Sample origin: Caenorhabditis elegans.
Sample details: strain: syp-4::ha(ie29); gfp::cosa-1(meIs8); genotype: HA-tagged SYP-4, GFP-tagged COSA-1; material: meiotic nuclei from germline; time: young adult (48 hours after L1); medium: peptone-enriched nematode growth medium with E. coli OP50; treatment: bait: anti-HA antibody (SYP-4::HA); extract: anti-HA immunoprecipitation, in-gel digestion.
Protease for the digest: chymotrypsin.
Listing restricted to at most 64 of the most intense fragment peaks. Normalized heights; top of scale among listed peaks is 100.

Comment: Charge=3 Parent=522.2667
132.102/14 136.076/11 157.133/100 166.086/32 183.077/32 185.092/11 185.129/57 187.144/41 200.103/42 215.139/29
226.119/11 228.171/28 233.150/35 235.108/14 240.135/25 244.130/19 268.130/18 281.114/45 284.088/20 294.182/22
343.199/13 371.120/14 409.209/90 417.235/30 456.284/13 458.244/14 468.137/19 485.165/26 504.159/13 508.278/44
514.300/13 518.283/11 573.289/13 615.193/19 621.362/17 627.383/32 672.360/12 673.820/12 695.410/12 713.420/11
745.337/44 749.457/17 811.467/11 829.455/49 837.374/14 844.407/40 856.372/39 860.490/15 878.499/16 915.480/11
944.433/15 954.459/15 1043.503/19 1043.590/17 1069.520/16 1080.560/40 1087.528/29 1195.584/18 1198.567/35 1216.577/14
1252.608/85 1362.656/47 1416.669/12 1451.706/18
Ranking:
1. IAQGDSDEKIVKDF (firm)
Mods: none
Matched intensity: 41%
Bond coverage: 12 of 13
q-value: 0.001
Protein: Mitochondrial Ribosomal Protein, Small (mrps-22, Q9U3Q0)
Protein's organism: Caenorhabditis elegans
Neutral mass: 1563.778 Da
Matched peaks:
- a2, 157.133
- y1, 166.086
- b2, 185.129
- y2, 281.114
- internal VKD, 343.199
- y3, 409.209
- internal IVKD, 456.284
- y4, 508.278
- y5, 621.362
- y6, 749.457
- y7-H2O, 860.490
- y7, 878.499
- b9, 944.433
- y9, 1080.560
- y10, 1195.584
- y11, 1252.608
- y12-H2O, 1362.656
- y13, 1451.706